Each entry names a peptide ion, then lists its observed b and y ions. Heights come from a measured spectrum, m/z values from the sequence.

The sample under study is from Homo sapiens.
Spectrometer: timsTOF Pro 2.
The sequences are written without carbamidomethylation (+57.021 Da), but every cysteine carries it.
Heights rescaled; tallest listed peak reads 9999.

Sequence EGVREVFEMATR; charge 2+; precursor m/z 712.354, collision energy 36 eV
(276.167 720) y2
(478.244 792) y4
(571.283 1583) b5
(607.287 792) y5
(670.352 4316) b6
(754.355 9999) y6
(817.420 1726) b7
(853.424 1583) y7
(946.463 3022) b8
(982.466 792) y8
(1148.541 3310) b10
(1249.588 1798) b11

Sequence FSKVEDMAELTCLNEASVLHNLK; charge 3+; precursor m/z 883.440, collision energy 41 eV
(260.197 1120) y2
(312.695 1245) y5 2+
(363.203 3818) b3
(374.240 3942) y3
(405.745 2780) y7 2+
(419.194 2075) b7 2+
(441.264 2656) y8 2+
(454.713 2697) b8 2+
(462.271 7343) b4
(505.785 1120) y9 2+
(511.299 7553) y4
(519.234 5185) b9 2+
(562.807 5976) y10 2+
(575.776 2365) b10 2+
(591.314 2365) b5
(619.349 2033) y11 2+
(624.383 9999) y5
(626.300 4191) b11 2+
(699.364 4648) y12 2+
(706.315 2531) b12 2+
(706.341 5434) b6
(723.451 2365) y6
(749.888 5561) y13 2+
(762.857 2905) b13 2+
(806.430 3112) y14 2+
(810.483 4274) y7
(819.879 2863) b14 2+
(837.381 2863) b7
(870.951 2241) y15 2+
(881.520 5019) y8
(884.400 1411) b15 2+
(906.470 3693) y16 2+
(908.418 3486) b8
(963.435 2324) b17 2+
(971.990 2158) y17 2+
(1010.563 3569) y9
(1012.969 871) b18 2+
(1029.503 498) y18 2+
(1037.461 6928) b9
(1094.025 3444) y19 2+
(1124.606 8217) y10
(1138.040 2158) b20 2+
(1143.559 3071) y20 2+
(1150.545 3693) b10
(1195.062 2531) b21 2+
(1207.606 1369) y21 2+
(1237.690 1577) y11
(1251.122 415) y22 2+
(1251.593 1826) b11
(1251.604 3776) b22 2+
(1397.721 2905) y12
(1411.623 3029) b12
(1498.768 1784) y13
(1524.707 1452) b13
(1611.852 415) y14
(1638.750 539) b14

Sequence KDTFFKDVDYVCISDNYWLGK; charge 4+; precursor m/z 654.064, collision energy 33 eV
(317.218 1833) y3
(491.256 6664) b8 2+
(503.298 2333) y4
(548.769 1666) b9 2+
(630.301 4834) b10 2+
(639.314 1666) b5
(666.361 6332) y5
(767.409 8334) b6
(895.431 9999) y7
(982.463 7333) y8
(1096.531 8334) b9
(1259.594 1999) b10
(1358.663 2333) b11

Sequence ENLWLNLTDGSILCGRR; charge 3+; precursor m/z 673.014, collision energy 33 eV
(244.093 1048) b2
(357.177 2968) b3
(459.751 9999) y8 2+
(517.264 3361) y9 2+
(543.256 1266) b4
(567.788 2358) y10 2+
(624.330 3537) y11 2+
(656.340 480) b5
(681.351 5239) y12 2+
(737.893 2489) y13 2+
(830.933 6201) y14 2+
(887.475 2270) y15 2+
(918.494 611) y8
(1356.679 1659) b12

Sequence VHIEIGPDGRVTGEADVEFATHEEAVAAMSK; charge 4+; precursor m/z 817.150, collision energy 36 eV
(350.219 7880) b3
(479.261 4587) b4
(507.260 4353) y5
(536.758 9999) y10 2+
(587.282 5883) y11 2+
(587.322 6118) b11 2+
(606.328 6469) y6
(649.367 3176) b6
(823.910 6235) b16 2+
(937.966 8705) b18 2+
(996.454 5058) y19 2+
(1011.500 9057) b19 2+
(1072.509 2353) y10
(1096.512 5766) y21 2+
(1097.542 6586) b21 2+
(1174.563 2353) y22 2+
(1244.594 3647) y12
(1391.662 2942) y13

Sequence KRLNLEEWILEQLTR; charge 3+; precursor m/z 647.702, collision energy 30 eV
(276.167 1500) y2
(285.203 2749) b2
(377.732 3000) b6 2+
(380.222 2438) y6 2+
(389.251 2563) y3
(442.253 2187) b7 2+
(517.309 5000) y4
(529.803 2438) y8 2+
(535.293 4624) b8 2+
(591.835 7001) b9 2+
(625.414 4624) b5
(646.352 7060) y5
(648.377 1750) b10 2+
(754.457 3562) b6
(759.436 9999) y6
(776.928 3813) b12 2+
(872.520 5126) y7
(883.500 4936) b7
(1058.599 4062) y8
(1069.579 6064) b8
(1182.663 3562) b9
(1187.642 2125) y9
(1316.684 687) y10

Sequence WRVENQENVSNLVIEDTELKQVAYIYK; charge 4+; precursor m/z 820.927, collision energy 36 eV
(442.256 7895) b3
(528.747 9999) b8 2+
(657.361 7719) y5
(678.818 9647) b11 2+
(1063.573 7016) y18 2+
(1113.107 9472) y19 2+

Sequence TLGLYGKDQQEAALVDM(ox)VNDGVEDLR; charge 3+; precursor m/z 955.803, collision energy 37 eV
(403.230 7778) y3
(532.273 9999) y4
(582.272 6791) y10 2+
(617.309 3086) b11 2+
(652.828 1357) b12 2+
(688.346 4692) b13 2+
(688.362 5800) y6
(689.319 4938) y12 2+
(733.424 5185) b7
(744.888 3579) b14 2+
(745.861 1357) y13 2+
(803.389 7157) y7
(851.936 5927) b16 2+
(917.432 2839) y8
(925.454 2715) b17 2+
(974.988 2964) b18 2+
(976.510 4074) b9
(1016.501 3828) y9
(1032.009 7529) b19 2+
(1089.523 5556) b20 2+
(1159.550 4074) y21 2+
(1163.536 4567) y10
(1241.082 3086) y22 2+
(1278.563 4443) y11
(1304.648 1357) b12
(1346.145 3210) b25 2+
(1375.685 1235) b13
(1377.631 1235) y12
(1490.716 2964) y13
(1632.790 1357) y15

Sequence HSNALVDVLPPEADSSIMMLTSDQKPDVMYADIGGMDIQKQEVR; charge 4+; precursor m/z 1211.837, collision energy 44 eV
(410.178 2837) b4
(622.331 3134) b6
(949.510 2837) b9
(1083.022 5522) y19 2+
(1212.575 9999) b23 2+
(1268.612 895) y22 2+
(1484.714 3059) y26 2+

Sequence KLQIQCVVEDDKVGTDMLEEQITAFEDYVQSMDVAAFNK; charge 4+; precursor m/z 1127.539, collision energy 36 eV
(408.224 2654) y3
(479.261 4082) y4
(550.298 1020) y5
(555.766 6430) y10 2+
(686.832 2041) y12 2+
(870.487 1224) b7
(895.434 4794) y8
(982.466 3979) y9
(1024.985 9999) y18 2+
(1037.021 3061) b18 2+
(1110.525 1327) y10
(1153.536 1428) y20 2+
(1209.593 4592) y11
(1372.657 1020) y12
(1372.678 2754) b24 2+
(1487.683 1020) y13
(1699.312 4592) b29 2+

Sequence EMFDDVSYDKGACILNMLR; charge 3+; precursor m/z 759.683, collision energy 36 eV
(380.231 610) y6 2+
(419.243 3779) y3
(460.246 2195) y7 2+
(533.286 2378) y4
(588.323 3049) y10 2+
(645.836 3049) y11 2+
(646.370 3598) y5
(727.368 2683) y12 2+
(737.281 2012) b6
(759.455 3049) y6
(770.884 7255) y13 2+
(820.418 3232) y14 2+
(824.313 732) b7
(877.932 4084) y15 2+
(919.485 975) y7
(935.445 2744) y16 2+
(990.522 1280) y8
(1008.979 9999) y17 2+
(1047.544 2073) y9
(1074.500 1889) y18 2+
(1102.403 1341) b9
(1175.639 732) y10
(1290.666 2683) y11
(1358.557 1525) b12
(1453.729 2927) y12